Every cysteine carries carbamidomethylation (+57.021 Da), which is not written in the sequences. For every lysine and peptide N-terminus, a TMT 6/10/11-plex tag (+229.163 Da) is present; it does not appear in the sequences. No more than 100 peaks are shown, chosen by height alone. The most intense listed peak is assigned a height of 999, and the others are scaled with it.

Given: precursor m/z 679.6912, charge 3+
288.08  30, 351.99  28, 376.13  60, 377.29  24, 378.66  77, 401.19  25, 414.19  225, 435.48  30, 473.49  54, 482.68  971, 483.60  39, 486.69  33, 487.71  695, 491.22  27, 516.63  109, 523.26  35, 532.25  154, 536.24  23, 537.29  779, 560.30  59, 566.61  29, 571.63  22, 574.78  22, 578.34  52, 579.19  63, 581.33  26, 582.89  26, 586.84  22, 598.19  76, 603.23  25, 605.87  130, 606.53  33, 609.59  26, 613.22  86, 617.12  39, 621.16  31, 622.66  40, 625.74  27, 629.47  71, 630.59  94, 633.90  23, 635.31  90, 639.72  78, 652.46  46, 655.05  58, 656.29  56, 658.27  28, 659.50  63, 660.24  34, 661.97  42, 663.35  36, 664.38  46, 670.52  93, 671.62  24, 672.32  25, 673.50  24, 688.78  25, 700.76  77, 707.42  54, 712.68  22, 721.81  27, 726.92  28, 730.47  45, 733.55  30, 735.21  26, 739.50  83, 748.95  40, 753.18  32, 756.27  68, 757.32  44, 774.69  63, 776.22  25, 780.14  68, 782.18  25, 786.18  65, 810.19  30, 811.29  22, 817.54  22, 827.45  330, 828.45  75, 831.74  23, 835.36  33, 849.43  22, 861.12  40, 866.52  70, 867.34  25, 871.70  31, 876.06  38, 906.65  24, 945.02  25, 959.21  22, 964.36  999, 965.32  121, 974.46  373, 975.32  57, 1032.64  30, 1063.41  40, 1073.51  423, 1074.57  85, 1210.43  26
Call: GIENLAFVPSS(+79.97)PDILR, probability 0.90 / GIENLAFVPS(+79.97)SPDILR, probability 0.10
Too few site-determining ions to place the modification firmly.
Molecular formula: C86[13C]4H147N21[15N]O29P; Monoisotopic mass: 2036.0546 Da; Intensity explained: 63%; Protein's organism: Homo sapiens; Order taken from the database: G1-L5, P9-S11, P12-D13, L15-R16
Peak labels for the first candidate: y2 = 288.08 | y3 = 401.19 | b6(2+) = 414.19 | y8(2+) = 482.68 | b7(2+) = 487.71 | y9(2+) = 532.25 | b8(2+) = 537.29 | y10(2+) = 605.87 | y5 = 613.22 | b5 = 756.27 | b6 = 827.45 | b6 isotope = 828.45 | y8 = 964.36 | y8 isotope = 965.32 | b7 = 974.46 | b7 isotope = 975.32 | y9 = 1063.41 | b8 = 1073.51 | b8 isotope = 1074.57 | y10 = 1210.43

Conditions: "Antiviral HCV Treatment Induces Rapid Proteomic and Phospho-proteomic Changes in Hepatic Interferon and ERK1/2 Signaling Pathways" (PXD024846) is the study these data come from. The sample originates from Homo sapiens. Sample conditions: material: liver biopsy; clinical group: chronic hepatitis C virus infection; treatment: before and after direct-acting antiviral therapy mixed in TMT plex. Acquired on Orbitrap Fusion. The fragment scans are low resolution (about ±0.5 m/z).